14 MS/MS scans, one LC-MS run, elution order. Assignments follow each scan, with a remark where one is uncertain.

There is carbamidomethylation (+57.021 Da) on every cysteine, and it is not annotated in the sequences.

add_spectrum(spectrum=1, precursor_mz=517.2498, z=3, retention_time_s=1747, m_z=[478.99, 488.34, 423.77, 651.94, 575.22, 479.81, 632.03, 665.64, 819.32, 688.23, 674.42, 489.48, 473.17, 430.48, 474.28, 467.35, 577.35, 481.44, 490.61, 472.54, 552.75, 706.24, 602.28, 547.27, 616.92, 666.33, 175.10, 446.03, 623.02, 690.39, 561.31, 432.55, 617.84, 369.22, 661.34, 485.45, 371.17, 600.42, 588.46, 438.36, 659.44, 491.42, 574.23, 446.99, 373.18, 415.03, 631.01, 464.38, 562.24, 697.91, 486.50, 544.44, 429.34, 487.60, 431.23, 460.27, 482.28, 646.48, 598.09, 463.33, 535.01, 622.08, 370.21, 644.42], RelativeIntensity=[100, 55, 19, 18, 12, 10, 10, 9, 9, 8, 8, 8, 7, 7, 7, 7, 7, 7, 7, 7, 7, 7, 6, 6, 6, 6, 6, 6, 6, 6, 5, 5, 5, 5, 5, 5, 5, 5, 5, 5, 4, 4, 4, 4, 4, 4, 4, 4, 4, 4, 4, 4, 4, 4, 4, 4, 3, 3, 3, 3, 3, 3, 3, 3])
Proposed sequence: DSSREERESWIR [99%]
Identified fragments:
561.31	y4
690.39	y5
423.77	y6²⁺
488.34	y7²⁺
674.42	y10²⁺
478.99	y11³⁺
575.22	b5
632.03	b10²⁺
688.23	b11²⁺
665.64	y10-H2O²⁺ or y10-NH3²⁺

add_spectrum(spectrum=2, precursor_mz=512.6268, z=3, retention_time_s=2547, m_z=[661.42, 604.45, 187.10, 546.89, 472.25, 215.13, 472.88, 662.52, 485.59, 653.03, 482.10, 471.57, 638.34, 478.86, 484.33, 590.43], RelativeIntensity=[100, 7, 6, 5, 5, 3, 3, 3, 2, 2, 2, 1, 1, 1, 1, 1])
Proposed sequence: DVEERPRLPAVVR [90%]
Identified fragments:
661.42	y11²⁺
215.13	b2
546.89	b9²⁺

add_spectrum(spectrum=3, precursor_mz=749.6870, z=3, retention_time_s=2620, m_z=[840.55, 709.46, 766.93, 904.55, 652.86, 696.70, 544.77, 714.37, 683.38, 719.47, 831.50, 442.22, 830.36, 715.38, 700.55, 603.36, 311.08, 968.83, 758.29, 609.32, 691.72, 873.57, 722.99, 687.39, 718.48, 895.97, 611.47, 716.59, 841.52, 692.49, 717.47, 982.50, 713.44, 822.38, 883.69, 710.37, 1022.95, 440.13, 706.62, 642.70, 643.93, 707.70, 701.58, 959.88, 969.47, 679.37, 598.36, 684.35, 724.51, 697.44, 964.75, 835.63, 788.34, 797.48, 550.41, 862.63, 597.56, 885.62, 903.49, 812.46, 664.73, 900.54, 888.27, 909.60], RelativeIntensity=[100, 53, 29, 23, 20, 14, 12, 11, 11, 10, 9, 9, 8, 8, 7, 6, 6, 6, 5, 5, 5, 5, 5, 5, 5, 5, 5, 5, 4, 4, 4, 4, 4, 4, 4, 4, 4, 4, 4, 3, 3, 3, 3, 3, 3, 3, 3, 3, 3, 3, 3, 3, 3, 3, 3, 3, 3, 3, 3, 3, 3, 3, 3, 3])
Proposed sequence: (pyro)-QAQEKFDLSENCSERPGLR [99%]
Identified fragments:
442.22	y4
598.36	y5
544.77	y9²⁺
609.32	y10²⁺
652.86	y11²⁺
709.46	y12²⁺
766.93	y13²⁺
840.55	y14²⁺
904.55	y15²⁺
311.08	b3
440.13	b4
830.36	b7
831.50	y14-H2O²⁺

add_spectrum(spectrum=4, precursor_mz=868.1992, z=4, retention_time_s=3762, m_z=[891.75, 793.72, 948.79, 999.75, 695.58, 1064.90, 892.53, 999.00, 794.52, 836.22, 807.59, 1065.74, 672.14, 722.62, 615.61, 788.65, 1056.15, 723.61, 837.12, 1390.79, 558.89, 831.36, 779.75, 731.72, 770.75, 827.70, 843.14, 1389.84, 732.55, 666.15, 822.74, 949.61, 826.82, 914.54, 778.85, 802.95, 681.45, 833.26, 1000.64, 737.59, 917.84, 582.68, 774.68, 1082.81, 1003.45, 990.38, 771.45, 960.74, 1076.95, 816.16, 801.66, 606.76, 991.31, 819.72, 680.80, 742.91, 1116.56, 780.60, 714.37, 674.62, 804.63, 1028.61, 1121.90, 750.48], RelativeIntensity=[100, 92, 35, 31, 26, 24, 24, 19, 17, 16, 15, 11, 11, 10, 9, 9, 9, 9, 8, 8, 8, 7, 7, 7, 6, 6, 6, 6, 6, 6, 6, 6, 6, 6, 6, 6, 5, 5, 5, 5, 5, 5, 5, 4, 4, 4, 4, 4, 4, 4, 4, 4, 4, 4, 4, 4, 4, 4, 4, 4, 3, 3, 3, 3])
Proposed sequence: LIPHNPNAGLSDLMTNPVPVPEVQEKFQEQK [99%]
Identified fragments:
807.59	y6
1389.84	y11
695.58	y11²⁺
793.72	y13²⁺
891.75	y15²⁺
948.79	y16²⁺
999.00	y17²⁺
914.54	b9
615.61	b12²⁺
672.14	b13²⁺
836.22	b16-H2O²⁺
1064.90	y18²⁺ or y8

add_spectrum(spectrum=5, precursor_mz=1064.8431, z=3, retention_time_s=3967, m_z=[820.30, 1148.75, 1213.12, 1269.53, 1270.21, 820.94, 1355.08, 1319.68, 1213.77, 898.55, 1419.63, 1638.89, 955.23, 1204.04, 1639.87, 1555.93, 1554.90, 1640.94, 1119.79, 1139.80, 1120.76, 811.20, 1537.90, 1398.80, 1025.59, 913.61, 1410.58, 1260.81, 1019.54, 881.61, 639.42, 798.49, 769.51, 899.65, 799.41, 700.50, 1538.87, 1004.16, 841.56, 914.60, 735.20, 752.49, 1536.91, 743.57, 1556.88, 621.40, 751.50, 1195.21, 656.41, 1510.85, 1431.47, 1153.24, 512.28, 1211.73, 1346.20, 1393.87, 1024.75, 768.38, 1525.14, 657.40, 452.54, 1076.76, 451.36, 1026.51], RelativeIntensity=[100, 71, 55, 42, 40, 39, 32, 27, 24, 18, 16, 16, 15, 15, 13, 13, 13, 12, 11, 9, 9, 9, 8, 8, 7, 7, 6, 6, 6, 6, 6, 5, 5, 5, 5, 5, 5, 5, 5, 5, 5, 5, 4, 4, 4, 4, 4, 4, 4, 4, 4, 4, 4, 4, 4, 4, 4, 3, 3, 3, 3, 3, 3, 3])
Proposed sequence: GGNQEAVIEGSGGELGVPGSWGLQDAACHLAR [90%]
Identified fragments:
798.49	y7
913.61	y8
1211.73	y11
1638.89	y15
820.30	y15²⁺
1119.79	y22²⁺
769.51	b8
1398.80	b15
1554.90	b17
751.50	b8-H2O
752.49	b8-NH3
1025.59	b11-NH3
1536.91	b17-H2O
898.55	b9 or b20²⁺
1204.04	y24-H2O²⁺ or y24-NH3²⁺
1269.53	y25²⁺ or b27²⁺
914.60	y8 iso1
1026.51	b11-NH3 iso1
1555.93	b17 iso1
1639.87	y15 iso1

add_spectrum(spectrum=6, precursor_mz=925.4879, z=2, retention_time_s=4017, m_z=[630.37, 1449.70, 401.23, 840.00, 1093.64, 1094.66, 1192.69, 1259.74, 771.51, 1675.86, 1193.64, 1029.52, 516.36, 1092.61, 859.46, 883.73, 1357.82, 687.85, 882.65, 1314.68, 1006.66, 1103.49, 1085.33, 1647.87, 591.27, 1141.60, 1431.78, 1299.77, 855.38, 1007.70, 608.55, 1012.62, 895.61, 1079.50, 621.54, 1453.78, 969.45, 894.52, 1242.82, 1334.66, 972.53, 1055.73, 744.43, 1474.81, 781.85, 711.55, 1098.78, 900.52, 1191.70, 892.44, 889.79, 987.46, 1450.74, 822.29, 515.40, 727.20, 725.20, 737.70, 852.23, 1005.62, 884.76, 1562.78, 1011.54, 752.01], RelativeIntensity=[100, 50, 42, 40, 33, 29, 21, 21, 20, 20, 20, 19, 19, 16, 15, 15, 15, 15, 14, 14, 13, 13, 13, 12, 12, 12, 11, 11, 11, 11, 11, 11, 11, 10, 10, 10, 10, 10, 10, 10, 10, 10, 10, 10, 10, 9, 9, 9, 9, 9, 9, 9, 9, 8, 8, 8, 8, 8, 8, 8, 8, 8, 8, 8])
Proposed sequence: FSLKDTEEEVRDIIR [99%]
Identified fragments:
401.23	y3
516.36	y4
771.51	y6
900.52	y7
1029.52	y8
515.40	y8²⁺
1259.74	y10
630.37	y10²⁺
687.85	y11²⁺
752.01	y12²⁺
852.23	y14²⁺
591.27	b5
1079.50	b9
1334.66	b11
1449.70	b12
1562.78	b13
1675.86	b14
1011.54	y8-H2O
1141.60	y9-NH3
1431.78	b12-H2O
1647.87	a14
1450.74	b12 iso1

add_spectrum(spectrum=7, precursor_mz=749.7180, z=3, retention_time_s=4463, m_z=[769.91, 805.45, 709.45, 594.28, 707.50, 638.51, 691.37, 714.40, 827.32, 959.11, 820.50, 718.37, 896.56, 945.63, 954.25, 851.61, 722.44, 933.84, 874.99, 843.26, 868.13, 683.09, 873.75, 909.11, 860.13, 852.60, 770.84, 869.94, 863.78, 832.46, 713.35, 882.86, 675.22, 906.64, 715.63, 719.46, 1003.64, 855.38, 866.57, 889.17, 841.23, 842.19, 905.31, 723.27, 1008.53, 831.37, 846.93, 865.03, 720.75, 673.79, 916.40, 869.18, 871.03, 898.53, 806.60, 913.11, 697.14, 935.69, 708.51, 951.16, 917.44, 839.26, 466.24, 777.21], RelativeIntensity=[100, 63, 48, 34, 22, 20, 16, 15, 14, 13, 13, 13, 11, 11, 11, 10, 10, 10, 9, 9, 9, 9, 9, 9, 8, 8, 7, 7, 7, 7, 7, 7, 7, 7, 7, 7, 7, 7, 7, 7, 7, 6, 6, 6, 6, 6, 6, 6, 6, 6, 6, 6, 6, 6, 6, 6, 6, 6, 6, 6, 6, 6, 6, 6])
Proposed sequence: GWSPPLAPGCYQLLLYQAGR [90%]
Identified fragments:
594.28	y5
707.50	y6
820.50	y7
933.84	y8
769.91	y13²⁺
805.45	y14²⁺
959.11	y17²⁺
638.51	b6
709.45	b7
714.40	b13²⁺
909.11	b16²⁺
691.37	b7-H2O
708.51	y6 iso1

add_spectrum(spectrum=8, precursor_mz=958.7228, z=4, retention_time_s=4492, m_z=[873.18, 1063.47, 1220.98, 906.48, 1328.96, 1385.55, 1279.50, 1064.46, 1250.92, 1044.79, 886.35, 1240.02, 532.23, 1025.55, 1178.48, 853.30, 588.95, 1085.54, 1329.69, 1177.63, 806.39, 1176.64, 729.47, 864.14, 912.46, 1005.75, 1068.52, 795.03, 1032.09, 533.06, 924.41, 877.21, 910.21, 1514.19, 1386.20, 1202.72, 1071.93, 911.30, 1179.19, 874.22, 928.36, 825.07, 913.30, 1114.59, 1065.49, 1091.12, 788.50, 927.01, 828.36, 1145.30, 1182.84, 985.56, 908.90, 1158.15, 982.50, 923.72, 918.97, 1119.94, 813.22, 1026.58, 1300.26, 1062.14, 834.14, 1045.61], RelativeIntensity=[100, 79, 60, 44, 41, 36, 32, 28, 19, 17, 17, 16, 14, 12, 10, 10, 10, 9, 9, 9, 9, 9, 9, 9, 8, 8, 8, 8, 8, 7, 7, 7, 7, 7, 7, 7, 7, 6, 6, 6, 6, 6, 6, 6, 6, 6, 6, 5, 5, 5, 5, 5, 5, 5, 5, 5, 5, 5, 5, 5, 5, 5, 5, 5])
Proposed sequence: (pyro)-QENKDFVGTTVSSVLRPGGDVSGWGVLPCPVAHTQGP [90%]
Identified fragments:
806.39	y8
1063.47	y10
532.23	y10²⁺
1176.64	y11
588.95	y11²⁺
1044.79	y21²⁺
1179.19	y23²⁺
1202.72	b11
795.03	b15²⁺
873.18	b16²⁺
1250.92	b24²⁺
1279.50	b25²⁺
853.30	b25³⁺
1328.96	b26²⁺
886.35	b26³⁺
1385.55	b27²⁺
1220.98	b35³⁺
1240.02	b36³⁺
1085.54	b21²⁺ or b10-H2O
1064.46	y10 iso1

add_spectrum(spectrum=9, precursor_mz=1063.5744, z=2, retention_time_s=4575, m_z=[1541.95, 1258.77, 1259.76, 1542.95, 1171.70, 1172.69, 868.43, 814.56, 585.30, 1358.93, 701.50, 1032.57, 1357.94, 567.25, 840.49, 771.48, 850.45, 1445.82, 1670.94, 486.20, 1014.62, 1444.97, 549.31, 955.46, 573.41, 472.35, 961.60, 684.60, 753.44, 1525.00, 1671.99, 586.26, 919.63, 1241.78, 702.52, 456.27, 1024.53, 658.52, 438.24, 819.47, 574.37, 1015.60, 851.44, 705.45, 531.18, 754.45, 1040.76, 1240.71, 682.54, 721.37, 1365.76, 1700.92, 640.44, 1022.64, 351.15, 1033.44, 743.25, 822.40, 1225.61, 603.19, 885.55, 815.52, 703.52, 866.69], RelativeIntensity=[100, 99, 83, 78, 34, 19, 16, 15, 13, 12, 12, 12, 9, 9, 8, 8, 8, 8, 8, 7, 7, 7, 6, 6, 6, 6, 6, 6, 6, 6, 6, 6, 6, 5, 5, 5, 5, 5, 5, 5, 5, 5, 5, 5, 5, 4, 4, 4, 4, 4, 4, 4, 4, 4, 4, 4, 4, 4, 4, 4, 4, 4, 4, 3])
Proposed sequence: (pyro)-QKSEEPSVSLPFLQTALLR [99%]
Identified fragments:
472.35	y4
573.41	y5
701.50	y6
814.56	y7
961.60	y8
1171.70	y10
1258.77	y11
1357.94	y12
1444.97	y13
1541.95	y14
771.48	y14²⁺
1670.94	y15
456.27	b4
585.30	b5
868.43	b8
955.46	b9
1040.76	y9-H2O
1240.71	y11-H2O
1241.78	y11-NH3
1525.00	y14-NH3
438.24	b4-H2O
567.25	b5-H2O
850.45	b8-H2O
840.49	a8
586.26	b5 iso1
702.52	y6 iso1
815.52	y7 iso1
1172.69	y10 iso1
1259.76	y11 iso1
1445.82	y13 iso1
1542.95	y14 iso1
1671.99	y15 iso1

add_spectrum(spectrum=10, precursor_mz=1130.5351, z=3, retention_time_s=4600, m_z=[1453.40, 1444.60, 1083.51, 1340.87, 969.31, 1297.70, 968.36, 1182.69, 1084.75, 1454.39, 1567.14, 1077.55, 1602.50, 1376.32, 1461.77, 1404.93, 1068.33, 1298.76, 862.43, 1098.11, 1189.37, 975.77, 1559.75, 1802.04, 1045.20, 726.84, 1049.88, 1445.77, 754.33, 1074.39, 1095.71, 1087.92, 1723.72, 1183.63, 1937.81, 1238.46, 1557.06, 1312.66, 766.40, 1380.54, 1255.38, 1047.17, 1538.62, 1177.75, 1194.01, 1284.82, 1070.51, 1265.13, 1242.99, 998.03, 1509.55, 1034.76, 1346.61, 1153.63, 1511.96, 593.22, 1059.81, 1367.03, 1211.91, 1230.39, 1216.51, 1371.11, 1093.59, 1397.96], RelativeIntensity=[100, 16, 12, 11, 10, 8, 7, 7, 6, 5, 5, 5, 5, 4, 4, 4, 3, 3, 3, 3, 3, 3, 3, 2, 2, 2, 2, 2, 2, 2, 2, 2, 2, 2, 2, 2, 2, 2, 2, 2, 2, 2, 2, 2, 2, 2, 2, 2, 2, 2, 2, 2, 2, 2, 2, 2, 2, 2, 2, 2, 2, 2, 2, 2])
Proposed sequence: SVAGGLPGAGFYGPKNDLEDFDVDSDFEVLMK [50%]; or SVAGGIPGAGFYGPKNDLEDFDVDSDFEVLMK [50%]
Identified fragments (best match):
766.40	y6
968.36	y8
1083.51	y9
1182.69	y10
1297.70	y11
1444.60	y12
1559.75	y13
1802.04	y15
1238.46	y21²⁺
1340.87	y23²⁺
1376.32	y24²⁺
1404.93	y25²⁺
1453.40	y26²⁺
969.31	y26³⁺
1602.50	y30²⁺
1077.55	b12
1047.17	b21²⁺
1255.38	b25²⁺
1557.06	b30²⁺
1183.63	y10 iso1
1298.76	y11 iso1
1445.77	y12 iso1

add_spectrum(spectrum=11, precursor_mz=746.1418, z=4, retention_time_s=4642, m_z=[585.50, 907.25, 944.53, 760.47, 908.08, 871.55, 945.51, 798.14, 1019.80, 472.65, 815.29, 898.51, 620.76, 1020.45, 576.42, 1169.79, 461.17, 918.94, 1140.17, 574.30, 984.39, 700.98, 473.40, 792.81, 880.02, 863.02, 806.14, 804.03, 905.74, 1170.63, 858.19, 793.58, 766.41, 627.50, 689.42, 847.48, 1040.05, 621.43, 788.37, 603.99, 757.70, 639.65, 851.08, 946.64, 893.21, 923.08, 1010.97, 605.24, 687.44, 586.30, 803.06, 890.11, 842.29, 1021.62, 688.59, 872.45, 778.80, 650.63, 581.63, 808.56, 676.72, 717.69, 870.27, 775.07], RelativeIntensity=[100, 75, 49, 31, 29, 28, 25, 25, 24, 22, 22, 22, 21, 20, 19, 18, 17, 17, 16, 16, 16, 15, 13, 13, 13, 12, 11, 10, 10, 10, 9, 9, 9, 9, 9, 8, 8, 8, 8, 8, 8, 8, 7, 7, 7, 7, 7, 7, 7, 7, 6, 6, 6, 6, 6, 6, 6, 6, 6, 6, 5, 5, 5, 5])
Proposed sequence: EVPSRVQEIWQEFLAPGAPSAINLDSK [90%]
Identified fragments:
576.42	y5
689.42	y6
760.47	y7
847.48	y8
944.53	y9
1169.79	y12
585.50	y12²⁺
620.76	y13²⁺
871.55	b14²⁺
907.25	b15²⁺
984.39	b17²⁺
1019.80	b18²⁺
806.14	b13-H2O²⁺
815.29	b13²⁺ or y16²⁺
945.51	y9 iso1
1170.63	y12 iso1

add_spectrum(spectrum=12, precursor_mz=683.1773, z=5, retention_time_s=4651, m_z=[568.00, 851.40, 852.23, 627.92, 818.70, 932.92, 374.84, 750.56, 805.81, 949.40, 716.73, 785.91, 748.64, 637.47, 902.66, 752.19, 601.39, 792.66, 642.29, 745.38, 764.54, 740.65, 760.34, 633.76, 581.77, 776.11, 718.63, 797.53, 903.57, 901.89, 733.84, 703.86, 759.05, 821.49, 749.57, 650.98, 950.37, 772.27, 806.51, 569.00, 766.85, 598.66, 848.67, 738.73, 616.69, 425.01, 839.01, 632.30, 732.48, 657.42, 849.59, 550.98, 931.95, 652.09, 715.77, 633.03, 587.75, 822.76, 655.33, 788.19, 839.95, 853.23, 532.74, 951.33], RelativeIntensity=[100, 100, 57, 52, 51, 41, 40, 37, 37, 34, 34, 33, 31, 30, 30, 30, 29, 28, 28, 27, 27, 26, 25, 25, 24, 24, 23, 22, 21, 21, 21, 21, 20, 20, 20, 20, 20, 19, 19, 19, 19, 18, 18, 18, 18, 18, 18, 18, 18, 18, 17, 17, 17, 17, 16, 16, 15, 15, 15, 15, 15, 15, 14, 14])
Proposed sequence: DLLGPTVSLTQAAFTPVPVDTSQIVLPPHLER [75%]; or another sequence or form [25%]
Identified fragments:
748.64	y6
374.84	y6²⁺
949.40	y17²⁺
805.81	y22³⁺

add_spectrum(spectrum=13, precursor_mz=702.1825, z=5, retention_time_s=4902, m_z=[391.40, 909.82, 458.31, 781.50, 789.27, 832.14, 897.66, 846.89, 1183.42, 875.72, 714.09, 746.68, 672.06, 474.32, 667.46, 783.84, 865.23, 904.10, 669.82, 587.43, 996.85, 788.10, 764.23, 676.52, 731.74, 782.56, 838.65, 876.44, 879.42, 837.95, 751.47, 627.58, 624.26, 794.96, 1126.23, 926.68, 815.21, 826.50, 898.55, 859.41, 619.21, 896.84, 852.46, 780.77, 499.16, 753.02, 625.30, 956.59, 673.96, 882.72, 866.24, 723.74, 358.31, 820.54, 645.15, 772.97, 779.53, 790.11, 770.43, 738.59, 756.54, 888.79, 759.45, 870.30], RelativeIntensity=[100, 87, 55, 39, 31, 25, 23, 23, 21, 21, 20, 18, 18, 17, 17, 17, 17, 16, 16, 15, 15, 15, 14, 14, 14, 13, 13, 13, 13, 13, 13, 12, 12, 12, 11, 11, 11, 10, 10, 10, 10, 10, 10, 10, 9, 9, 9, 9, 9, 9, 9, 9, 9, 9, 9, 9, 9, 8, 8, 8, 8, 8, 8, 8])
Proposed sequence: VAAQVDGGAQVQQVLNIECLRDFLTPPLLSVR [90%]
Identified fragments:
474.32	y4
587.43	y5
781.50	y7
391.40	y7²⁺
882.72	y8
667.46	y6-NH3
879.42	b10-H2O
1183.42	b22²⁺ or y20-H2O²⁺
782.56	y7 iso1

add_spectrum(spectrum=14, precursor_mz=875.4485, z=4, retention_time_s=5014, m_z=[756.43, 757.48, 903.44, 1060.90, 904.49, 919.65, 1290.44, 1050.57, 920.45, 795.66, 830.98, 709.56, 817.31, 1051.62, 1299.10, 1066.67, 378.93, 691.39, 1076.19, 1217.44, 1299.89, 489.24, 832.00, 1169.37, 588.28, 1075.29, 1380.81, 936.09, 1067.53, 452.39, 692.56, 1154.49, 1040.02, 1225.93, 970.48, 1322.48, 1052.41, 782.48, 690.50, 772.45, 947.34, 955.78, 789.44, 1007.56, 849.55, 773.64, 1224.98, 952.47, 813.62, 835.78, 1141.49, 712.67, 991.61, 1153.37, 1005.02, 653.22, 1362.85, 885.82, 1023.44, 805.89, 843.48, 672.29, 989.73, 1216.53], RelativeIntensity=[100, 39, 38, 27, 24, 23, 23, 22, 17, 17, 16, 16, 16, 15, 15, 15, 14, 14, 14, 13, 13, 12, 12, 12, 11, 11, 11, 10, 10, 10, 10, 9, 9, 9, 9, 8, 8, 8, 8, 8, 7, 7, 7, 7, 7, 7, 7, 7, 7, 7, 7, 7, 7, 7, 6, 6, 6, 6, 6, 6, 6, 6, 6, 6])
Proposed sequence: TLTFFVNNEQQGPIAFENVEGLFFPAVSLNR [90%]
Identified fragments:
489.24	y4
588.28	y5
756.43	y7
378.93	y7²⁺
903.44	y8
452.39	y8²⁺
1050.57	y9
955.78	y17²⁺
1060.90	y19²⁺
1153.37	y21²⁺
1217.44	y22²⁺
709.56	b6
1322.48	b11
830.98	b15²⁺
1299.10	b23²⁺
691.39	b6-H2O
1066.67	b9 or b19-H2O²⁺
757.48	y7 iso1
1051.62	y9 iso1

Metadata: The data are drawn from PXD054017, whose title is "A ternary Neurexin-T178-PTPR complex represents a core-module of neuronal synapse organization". The study's record names Mus musculus and Rattus norvegicus. Conditions of this sample: material: brain membrane fraction; treatment: affinity purification with anti-GBRG2; method: Orbitrap Elite, CID top10. Digestion of the proteins employed trypsin. The fragment scans are low resolution (about ±0.5 m/z).